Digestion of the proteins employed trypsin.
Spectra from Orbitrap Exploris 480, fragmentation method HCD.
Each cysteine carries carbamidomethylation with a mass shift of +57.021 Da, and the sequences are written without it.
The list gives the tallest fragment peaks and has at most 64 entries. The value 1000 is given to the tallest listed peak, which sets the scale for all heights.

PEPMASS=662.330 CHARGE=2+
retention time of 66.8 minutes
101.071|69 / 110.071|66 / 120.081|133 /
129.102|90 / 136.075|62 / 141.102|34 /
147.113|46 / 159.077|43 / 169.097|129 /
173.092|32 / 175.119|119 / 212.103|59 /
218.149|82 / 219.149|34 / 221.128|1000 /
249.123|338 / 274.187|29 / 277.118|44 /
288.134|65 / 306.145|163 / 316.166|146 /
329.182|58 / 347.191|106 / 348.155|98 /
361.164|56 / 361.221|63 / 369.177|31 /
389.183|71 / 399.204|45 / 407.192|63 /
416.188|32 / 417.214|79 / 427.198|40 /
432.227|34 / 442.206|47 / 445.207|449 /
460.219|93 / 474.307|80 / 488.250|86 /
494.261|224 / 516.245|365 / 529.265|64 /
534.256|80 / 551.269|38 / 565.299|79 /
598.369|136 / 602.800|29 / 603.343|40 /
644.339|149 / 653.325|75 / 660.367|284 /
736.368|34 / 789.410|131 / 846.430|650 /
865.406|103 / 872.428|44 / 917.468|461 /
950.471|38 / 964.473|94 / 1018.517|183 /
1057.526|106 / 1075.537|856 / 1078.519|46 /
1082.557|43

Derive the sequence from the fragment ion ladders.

At charge 2+, a precursor m/z of 662.330 gives a neutral mass of 1322.645 Da.

Start at 19.018 (water plus a proton) and follow the y series from the C-terminus:
y1 175.119: +156.101 = R
y2 274.187: +99.068 = V
y3 361.221: +87.034 = S
y4 474.307: +113.086 = L/I
y5 603.343: +129.036 = E
y6 660.367: +57.024 = G
y7 789.410: +129.043 = E
y8 846.430: +57.020 = G
y9 917.468: +71.038 = A
y10 1018.517: +101.049 = T
y11 1075.537: +57.020 = G
End of the y ladder to MH+: 248.12 = perhaps F + T (order unknown)

For the b series, read from the N-terminus and start from a proton (1.007):
b2 249.123: +248.116 = perhaps F + T (order unknown)
b3 306.145: +57.022 = G
b4 407.192: +101.047 = T

Reading, N- to C-terminus: [gap 248.116]GTAGEGELSVR (unresolved stretches are given as masses). Read L as L or I.

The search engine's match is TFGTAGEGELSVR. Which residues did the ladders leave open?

TF weighs 248.116, for the gap of 248.116.
Its calculated mass is 1322.647 Da, and the precursor gives 1322.645.

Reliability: near certain, 99%
Ions assigned: imm F = 120.081; int(GT) = 159.077; int(TA) = 173.092; y1 = 175.119; a2 = 221.128; b2 = 249.123; y2 = 274.187; b3-18 = 288.134; b3 = 306.145; y3 = 361.221; b4-18 = 389.183; b4 = 407.192; b5-18 = 460.219; y4 = 474.307; y11-18^2 = 529.265; y12-18^2 = 602.800; y5 = 603.343; precursor-18^2 = 653.325; y6 = 660.367; y7 = 789.410; y8 = 846.430; y9 = 917.468; y10 = 1018.517; y11-18 = 1057.526; y11 = 1075.537